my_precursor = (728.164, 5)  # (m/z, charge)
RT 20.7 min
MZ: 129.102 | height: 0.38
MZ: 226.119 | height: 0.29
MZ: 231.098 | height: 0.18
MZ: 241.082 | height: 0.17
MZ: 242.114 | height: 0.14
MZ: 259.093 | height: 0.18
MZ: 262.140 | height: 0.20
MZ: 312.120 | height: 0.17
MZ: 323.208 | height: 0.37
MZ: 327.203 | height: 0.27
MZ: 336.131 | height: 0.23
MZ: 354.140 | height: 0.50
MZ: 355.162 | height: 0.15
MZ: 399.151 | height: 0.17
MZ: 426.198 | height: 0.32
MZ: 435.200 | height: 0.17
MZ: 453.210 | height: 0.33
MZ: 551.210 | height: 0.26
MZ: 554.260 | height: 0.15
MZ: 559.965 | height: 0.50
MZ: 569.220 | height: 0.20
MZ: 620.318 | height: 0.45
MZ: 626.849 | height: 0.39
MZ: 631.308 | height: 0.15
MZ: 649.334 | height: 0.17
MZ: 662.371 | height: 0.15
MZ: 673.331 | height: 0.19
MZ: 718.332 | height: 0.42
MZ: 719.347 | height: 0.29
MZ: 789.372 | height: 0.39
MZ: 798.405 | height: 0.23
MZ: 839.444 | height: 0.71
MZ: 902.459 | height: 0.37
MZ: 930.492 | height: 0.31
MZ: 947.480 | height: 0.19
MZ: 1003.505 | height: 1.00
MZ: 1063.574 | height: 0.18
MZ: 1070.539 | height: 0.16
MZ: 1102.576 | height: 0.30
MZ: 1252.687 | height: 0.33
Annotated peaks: 262.140 (y2), 930.492 (y8), 1252.687 (y11), 626.849 (y11++), 662.371 (y12++), 839.444 (y15++), 559.965 (y15+++), 947.480 (y17++), 259.093 (b2), 718.332 (b7), 241.082 (b2-H2O), 312.120 (b3-H2O), 399.151 (b4-H2O), 231.098 (a2), 323.208 (internal PPK), 327.203 (internal PTK), 355.162 (internal EPQ), 426.198 (internal PQEA)
Match: EEASTSLPTKPTQGASSASEPQEAPPKPAEDKKKD
Assignment confidence: 0.60

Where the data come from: In terms of species, the sample is from Homo sapiens. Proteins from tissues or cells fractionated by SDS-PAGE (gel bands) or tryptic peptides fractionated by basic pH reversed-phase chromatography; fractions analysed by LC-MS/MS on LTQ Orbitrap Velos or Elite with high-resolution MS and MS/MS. Sample conditions: clinical group: histologically normal; time: fetal; material: heart; extract: basic reversed-phase peptide fractionation; method: basic reversed-phase fractionation, LTQ Orbitrap Elite; fraction: 02. Fragment ions were generated by HCD.